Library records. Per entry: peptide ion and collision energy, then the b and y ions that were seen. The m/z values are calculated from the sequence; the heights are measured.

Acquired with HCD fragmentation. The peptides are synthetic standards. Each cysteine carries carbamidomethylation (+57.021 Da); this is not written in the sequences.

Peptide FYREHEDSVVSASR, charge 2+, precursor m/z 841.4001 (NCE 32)
175.119[270] [y1];
311.139[40] [b2];
420.220[140] [y4];
467.240[210] [b3];
519.289[60] [y5];
532.725[150] [b8++];
543.762[50] [y10++];
582.259[50] [b9++];
596.283[80] [b4];
675.310[40] [b11++];
686.334[80] [y12++];
705.389[999] [y7];
820.416[320] [y8];
862.384[190] [b6];
949.458[140] [y9];
977.411[969] [b7];
1086.517[290] [y10];
1163.512[80] [b9];
1215.560[260] [y11];
1262.580[70] [b10]

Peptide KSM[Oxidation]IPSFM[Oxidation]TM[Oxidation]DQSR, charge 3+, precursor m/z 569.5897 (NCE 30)
175.119[160] [y1];
216.134[20] [b2];
262.151[170] [y2];
287.157[40] [b5++];
326.640[70] [y5++];
330.673[40] [b6++];
363.170[100] [b3];
377.163[210] [y6++];
390.210[370] [y3];
404.207[30] [b7++];
450.681[180] [y7++];
476.254[779] [b4];
477.725[90] [b8++];
505.237[829] [y4];
524.215[90] [y8++];
528.249[50] [b9++];
573.307[60] [b5];
616.258[480] [y10++];
652.272[539] [y5];
660.339[639] [b6];
753.320[999] [y6];
807.407[799] [b7];
900.355[240] [y7];
954.442[90] [b8];
1047.423[40] [y8];
1055.490[20] [b9];
1134.455[40] [y9]

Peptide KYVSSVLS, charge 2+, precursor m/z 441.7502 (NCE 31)
106.050[739] [y1];
219.134[380] [y2];
292.166[70] [b2];
391.234[190] [b3];
478.266[60] [b4];
565.298[470] [b5];
664.366[999] [b6];
777.451[140] [b7]

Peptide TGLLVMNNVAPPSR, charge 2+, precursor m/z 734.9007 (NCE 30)
159.076[50] [b2];
175.119[50] [y1];
262.151[10] [y2];
272.160[559] [b3];
359.204[60] [y3];
385.245[260] [b4];
456.257[999] [y4];
484.313[110] [b5];
527.294[340] [y5];
615.353[20] [b6];
626.362[110] [y6];
729.396[10] [b7];
740.405[120] [y7];
843.439[20] [b8];
854.448[270] [y8];
942.508[30] [b9];
985.488[549] [y9];
1013.545[10] [b10];
1084.557[310] [y10];
1197.641[80] [y11]

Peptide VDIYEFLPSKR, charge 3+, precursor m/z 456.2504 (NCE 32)
175.119[120] [y1];
215.103[160] [b2];
244.153[90] [y4++];
300.695[30] [y5++];
328.187[30] [b3];
374.229[20] [y6++];
390.246[60] [y3];
438.751[40] [y7++];
487.299[999] [y4];
520.282[130] [y8++];
576.824[10] [y9++];
600.383[270] [y5];
620.293[20] [b5];
634.338[20] [y10++];
747.451[500] [y6];
876.494[370] [y7];
1039.557[210] [y8]

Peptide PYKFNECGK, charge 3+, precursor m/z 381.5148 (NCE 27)
147.113[70] [y1];
204.134[140] [y2];
261.123[70] [b2];
325.668[20] [b5++];
364.165[360] [y3];
389.218[40] [b3];
390.190[30] [b6++];
441.711[500] [y7++];
470.205[30] [b7++];
493.208[210] [y4];
498.716[10] [b8++];
523.242[789] [y8++];
536.287[130] [b4];
607.250[240] [y5];
754.319[999] [y6];
779.372[20] [b6];
882.414[80] [y7]

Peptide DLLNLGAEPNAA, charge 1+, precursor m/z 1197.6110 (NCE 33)
229.118[230] [b2];
275.135[90] [y3];
342.202[230] [b3];
372.188[999] [y4];
456.245[340] [b4];
501.230[70] [y5];
569.329[220] [b5];
626.351[60] [b6];
629.289[20] [y7];
697.388[70] [b7];
742.373[30] [y8];
826.430[50] [b8]

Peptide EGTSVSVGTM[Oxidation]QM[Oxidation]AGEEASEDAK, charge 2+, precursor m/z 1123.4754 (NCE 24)
147.113[30] [y1];
218.150[120] [y2];
333.177[50] [y3];
462.219[50] [y4];
474.219[60] [b5];
549.251[240] [y5];
561.251[60] [b6];
620.289[230] [y6];
660.320[120] [b7];
749.331[210] [y7];
793.819[40] [y15++];
843.353[160] [y16++];
878.374[60] [y8];
886.869[589] [y17++];
935.395[220] [y9];
936.404[260] [y18++];
979.919[140] [y19++];
1006.432[250] [y10];
1153.468[200] [y11];
1281.526[160] [y12];
1311.556[40] [b13];
1428.562[150] [y13];
1529.609[130] [y14];
1586.631[999] [y15];
1626.662[40] [b16];
1685.699[210] [y16];
1772.731[390] [y17];
1913.774[40] [b19]